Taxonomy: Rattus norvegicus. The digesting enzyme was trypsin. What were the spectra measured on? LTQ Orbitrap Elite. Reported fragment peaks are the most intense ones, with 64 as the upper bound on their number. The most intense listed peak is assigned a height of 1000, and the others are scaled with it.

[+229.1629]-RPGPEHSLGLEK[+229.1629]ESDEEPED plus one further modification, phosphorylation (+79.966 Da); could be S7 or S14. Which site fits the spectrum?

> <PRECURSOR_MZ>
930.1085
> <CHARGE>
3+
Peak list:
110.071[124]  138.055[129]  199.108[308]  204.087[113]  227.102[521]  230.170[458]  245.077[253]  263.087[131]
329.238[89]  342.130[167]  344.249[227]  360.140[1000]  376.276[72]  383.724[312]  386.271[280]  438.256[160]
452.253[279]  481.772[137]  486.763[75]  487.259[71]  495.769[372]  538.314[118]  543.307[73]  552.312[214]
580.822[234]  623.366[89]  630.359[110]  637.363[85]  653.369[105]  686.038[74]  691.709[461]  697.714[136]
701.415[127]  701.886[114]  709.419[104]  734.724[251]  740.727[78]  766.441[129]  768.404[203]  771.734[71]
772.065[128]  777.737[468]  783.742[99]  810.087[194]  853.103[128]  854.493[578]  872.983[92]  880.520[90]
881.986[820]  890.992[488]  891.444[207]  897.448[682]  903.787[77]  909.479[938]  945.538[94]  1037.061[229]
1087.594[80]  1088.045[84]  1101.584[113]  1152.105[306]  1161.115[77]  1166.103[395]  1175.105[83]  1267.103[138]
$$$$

The modified site is S14, giving [+229.1629]-RPGPEHSLGLEK[+229.1629]ES[+79.9663]DEEPED. Take b7^2+ at 495.769, b8^2+ at 552.312 and b9^2+ at 580.822: this evidence fits S14 and not S7.

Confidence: very strong, 99%
Peaks accounted for:
mz,ion
110.071,imm H
230.170,intact tag
245.077,y2-H2O
263.087,y2
342.130,y3-H2O
360.140,y3
383.724,b5^2+
386.271,b1
452.253,b6^2+
486.763,b7-H2O^2+
487.259,b7-NH3^2+
495.769,b7^2+
543.307,b8-H2O^2+
552.312,b8^2+
580.822,b9^2+
637.363,b10^2+
701.886,b11^2+
766.441,b5
880.520,b12^2+
897.448,precursor-H3PO4^3+
1037.061,b15-H3PO4^2+
1101.584,b16-H3PO4^2+
1166.103,b17-H3PO4^2+